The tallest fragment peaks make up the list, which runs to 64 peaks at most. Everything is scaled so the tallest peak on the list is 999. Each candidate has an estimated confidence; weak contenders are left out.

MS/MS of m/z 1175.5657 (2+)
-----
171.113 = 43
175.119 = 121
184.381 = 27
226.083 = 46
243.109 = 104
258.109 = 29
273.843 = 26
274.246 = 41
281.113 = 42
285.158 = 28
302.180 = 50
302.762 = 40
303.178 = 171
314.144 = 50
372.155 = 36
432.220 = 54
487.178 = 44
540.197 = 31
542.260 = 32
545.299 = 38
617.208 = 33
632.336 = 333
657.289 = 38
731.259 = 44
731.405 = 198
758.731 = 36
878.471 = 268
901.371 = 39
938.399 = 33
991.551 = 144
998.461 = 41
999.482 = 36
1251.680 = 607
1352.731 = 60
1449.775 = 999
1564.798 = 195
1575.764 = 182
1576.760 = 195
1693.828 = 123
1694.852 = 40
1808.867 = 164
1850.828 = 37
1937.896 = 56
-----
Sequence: VANQEDEDPTPYLFVSLEQR
P(correct): 99%
Modified residues: none; Chemical formula: C103H156N26O37; Precursor mass error: +1.9 ppm; Share of listed intensity explained: 80%; Bond coverage: 17 of 19; Measured neutral mass: 2349.117 Da; Peptide ends: one end was not made by the enzyme; Order taken from the database: V1-A2, P11-Y12
Fragment matches:
ion	m/z
b2	171.113
y1	175.119
NQ internal	243.109
QE internal	258.109
b3	285.158
y2	303.178
ANQ internal	314.144
NQE internal	372.155
y3	432.220
NQED internal	487.178
b5	542.260
y4	545.299
y5	632.336
b6	657.289
y6	731.405
y7	878.471
b8	901.371
y8	991.551
y10	1251.680
y11	1352.731
y12	1449.775
y13	1564.798
y14	1693.828
y15	1808.867
y16	1937.896

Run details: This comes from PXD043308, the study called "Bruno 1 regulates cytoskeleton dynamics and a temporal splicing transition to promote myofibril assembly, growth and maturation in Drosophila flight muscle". The sample was taken from Drosophila melanogaster. Proteins were digested with trypsin. For these measurements the instrument was Q Exactive HF and fragmentation was done by HCD.